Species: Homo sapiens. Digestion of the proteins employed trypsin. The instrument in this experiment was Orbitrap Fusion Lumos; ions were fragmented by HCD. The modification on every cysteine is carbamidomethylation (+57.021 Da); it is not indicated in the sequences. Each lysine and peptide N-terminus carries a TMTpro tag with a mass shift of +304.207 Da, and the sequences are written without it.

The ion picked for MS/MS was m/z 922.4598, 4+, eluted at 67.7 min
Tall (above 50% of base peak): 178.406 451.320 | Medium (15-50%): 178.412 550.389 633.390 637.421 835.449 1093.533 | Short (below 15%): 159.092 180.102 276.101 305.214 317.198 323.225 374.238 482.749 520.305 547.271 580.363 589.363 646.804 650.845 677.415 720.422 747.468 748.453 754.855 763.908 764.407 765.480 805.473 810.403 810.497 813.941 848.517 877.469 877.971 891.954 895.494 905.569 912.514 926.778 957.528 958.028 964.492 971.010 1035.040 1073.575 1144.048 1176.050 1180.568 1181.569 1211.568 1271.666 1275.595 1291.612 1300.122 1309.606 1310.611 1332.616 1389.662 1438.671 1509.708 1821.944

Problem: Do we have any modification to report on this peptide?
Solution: Yes, report oxidation on M14 and oxidation on M23.

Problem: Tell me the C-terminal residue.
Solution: K = lysine.

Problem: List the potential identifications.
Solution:
1. TNISDEESEQATEM(ox)LVHNAQNLM(ox)QSVK [very high]

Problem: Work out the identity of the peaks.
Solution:
- 451.320: y1
- 550.389: y2
- 637.421: y3
- 835.449: b5
- 633.390: b3
- 1093.533: b7
- 964.492: b6
- 765.480: y4
- 748.453: y4-NH3
- 720.422: b4
- 1310.611: b9+i
- 1309.606: b9
- 912.514: y5
- 520.305: b2
- 895.494: y5-NH3
- 1181.569: b8+i
- 848.517: y5-CH4SO
- 305.214: cleaved tag
- 1180.568: b8
- 374.238: y4-H2O^2
- 747.468: y4-H2O